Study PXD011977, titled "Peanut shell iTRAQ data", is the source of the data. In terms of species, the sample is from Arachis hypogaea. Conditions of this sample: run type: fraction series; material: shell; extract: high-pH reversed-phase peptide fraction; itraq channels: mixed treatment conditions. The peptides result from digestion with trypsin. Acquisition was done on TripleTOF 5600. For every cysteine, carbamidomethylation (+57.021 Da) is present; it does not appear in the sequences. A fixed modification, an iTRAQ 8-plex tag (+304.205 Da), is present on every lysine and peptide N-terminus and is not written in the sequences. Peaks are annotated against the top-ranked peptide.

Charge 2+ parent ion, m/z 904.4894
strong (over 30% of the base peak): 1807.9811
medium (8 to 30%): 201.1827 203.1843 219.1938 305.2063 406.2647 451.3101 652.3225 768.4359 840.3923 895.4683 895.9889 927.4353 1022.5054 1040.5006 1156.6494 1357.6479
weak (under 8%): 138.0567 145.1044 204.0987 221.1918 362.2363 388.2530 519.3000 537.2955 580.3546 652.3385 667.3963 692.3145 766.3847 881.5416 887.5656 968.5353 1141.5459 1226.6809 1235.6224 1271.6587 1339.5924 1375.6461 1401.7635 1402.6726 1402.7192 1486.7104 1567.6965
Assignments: 451.31 (y1); 580.35 (y2); 667.40 (y3); 768.44 (y4); 881.54 (y5); 1156.65 (y8); 1271.66 (y9); 1402.72 (y10); 406.26 (b1); 537.30 (b2); 652.32 (b3); 840.39 (b5); 927.44 (b6); 1357.65 (b10); 519.30 (b2-H2O); 1022.51 (b7-H2O); 895.47 (p-H2O 2+)
Leading candidate: TMDSTSLTSEK (99%)
Theoretical neutral mass: 1806.9495 Da; Matched intensity: 39%; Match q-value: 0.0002; Neutral mass: 1806.964 Da